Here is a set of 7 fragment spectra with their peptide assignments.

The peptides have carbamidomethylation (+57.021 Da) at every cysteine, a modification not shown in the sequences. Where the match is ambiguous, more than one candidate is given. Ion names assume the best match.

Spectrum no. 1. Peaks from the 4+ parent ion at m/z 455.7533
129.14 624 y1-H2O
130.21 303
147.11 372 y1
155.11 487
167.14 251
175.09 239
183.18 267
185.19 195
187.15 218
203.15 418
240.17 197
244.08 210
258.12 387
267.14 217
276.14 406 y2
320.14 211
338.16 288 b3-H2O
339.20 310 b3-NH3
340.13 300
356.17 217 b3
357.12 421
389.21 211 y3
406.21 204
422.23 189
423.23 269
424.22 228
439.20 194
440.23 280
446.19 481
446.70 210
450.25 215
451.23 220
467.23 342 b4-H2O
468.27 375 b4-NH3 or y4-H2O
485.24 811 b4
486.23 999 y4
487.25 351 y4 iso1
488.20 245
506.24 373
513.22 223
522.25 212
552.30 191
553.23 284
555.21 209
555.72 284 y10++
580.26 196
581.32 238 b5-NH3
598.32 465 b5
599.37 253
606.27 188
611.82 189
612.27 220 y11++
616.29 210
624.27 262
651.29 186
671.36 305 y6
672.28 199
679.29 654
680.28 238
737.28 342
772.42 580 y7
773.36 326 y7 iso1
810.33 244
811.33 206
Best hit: KLNELLAEHTGQPLEK (prob. 99%)
PTMs: none

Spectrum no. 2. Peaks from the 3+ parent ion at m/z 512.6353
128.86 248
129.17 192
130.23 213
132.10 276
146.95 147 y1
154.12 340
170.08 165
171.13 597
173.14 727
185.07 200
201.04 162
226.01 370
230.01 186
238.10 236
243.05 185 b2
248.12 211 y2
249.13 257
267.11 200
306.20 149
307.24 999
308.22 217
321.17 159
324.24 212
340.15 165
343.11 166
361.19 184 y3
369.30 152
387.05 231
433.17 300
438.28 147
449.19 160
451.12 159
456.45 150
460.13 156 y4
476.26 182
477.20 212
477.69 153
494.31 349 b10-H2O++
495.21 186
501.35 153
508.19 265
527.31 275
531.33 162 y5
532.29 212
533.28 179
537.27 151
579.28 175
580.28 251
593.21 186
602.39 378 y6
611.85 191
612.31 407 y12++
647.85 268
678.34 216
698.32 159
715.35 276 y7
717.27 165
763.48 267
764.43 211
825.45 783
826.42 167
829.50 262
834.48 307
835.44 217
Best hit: NQAGISHLLAAVLTK (prob. 99%)
PTMs: none

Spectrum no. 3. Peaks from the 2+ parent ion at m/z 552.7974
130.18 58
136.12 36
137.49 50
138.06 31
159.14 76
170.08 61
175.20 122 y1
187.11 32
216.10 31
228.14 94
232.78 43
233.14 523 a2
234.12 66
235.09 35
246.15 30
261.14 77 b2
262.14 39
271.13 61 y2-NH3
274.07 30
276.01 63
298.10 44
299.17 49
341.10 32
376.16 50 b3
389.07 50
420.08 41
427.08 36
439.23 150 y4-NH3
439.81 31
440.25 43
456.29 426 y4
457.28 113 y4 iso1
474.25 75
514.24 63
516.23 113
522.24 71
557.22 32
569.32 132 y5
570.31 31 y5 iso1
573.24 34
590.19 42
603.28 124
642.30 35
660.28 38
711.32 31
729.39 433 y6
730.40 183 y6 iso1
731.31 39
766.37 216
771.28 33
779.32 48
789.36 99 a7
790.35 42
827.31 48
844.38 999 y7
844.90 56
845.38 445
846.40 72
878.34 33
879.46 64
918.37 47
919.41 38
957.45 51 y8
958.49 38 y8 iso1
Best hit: FIDCLPALR (prob. 99%)
PTMs: only the fixed ones

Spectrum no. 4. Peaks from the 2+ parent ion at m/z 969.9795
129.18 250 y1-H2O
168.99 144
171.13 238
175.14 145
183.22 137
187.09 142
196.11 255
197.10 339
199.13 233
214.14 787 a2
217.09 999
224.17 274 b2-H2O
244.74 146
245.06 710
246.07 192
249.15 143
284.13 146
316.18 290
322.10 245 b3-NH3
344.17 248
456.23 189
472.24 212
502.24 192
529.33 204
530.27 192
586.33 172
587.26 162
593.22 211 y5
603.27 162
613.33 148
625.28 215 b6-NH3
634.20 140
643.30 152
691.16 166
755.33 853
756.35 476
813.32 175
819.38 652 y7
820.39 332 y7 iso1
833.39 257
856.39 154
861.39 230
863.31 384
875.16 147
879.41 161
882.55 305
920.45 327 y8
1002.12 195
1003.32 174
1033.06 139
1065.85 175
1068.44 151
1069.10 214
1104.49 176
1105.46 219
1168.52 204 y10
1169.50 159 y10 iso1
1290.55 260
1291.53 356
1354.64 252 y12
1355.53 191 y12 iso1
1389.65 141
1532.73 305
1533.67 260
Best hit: QIPFVGETFTPEM(ox)EGLK (prob. 90%)
PTMs: oxidation on M13

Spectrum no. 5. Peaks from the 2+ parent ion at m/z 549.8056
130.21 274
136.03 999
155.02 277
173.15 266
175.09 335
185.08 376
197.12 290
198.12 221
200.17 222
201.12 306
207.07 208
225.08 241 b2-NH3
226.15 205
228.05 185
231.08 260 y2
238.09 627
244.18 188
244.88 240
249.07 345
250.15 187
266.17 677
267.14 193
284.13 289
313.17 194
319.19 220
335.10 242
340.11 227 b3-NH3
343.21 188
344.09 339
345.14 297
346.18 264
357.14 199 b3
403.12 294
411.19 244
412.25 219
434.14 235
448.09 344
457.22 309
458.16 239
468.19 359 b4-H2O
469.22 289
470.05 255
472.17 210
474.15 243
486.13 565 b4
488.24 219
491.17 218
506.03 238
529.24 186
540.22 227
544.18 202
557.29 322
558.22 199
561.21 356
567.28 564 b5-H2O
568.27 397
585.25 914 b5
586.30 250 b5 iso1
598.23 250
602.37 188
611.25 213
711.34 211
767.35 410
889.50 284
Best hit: QLDEVPVSIV (prob. 90%)
PTMs: none

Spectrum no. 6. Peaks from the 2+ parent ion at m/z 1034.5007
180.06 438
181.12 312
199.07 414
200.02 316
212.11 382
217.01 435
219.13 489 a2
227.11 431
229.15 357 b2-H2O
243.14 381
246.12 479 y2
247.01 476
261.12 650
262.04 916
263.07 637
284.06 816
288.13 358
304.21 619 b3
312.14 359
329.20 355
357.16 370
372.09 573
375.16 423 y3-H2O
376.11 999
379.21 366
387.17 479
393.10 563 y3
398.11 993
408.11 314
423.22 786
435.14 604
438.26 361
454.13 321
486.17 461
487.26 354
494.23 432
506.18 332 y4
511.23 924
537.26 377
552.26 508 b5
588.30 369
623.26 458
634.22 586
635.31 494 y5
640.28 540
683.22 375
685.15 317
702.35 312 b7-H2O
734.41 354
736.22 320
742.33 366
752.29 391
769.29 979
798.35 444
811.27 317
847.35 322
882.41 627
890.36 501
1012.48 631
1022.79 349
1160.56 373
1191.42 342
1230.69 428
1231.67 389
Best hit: VFGFTPADNLEELEIM(ox)NL (prob. 90%)
PTMs: oxidation on M16

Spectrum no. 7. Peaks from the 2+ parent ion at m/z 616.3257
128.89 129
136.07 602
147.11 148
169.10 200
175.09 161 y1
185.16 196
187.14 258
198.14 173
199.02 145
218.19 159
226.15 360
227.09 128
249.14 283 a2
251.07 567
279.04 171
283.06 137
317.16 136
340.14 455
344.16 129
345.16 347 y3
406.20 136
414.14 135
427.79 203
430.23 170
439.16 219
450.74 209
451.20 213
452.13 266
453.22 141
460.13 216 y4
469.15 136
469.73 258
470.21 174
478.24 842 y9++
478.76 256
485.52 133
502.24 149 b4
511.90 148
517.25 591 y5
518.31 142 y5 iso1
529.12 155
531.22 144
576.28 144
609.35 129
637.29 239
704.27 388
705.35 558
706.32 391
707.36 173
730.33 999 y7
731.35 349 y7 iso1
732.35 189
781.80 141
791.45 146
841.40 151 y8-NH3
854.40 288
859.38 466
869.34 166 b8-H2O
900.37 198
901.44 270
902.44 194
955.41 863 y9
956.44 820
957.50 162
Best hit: YLPQNVGDVAR (prob. 99%)
PTMs: none

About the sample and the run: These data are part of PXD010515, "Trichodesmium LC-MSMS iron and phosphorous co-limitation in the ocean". The material is from Trichodesmium erythraeum IMS101. Conditions of this sample: strain: IMS101. Enzyme used for proteolysis: trypsin. Spectra from Orbitrap Fusion. MS2 resolution: low (0.5 m/z tolerance).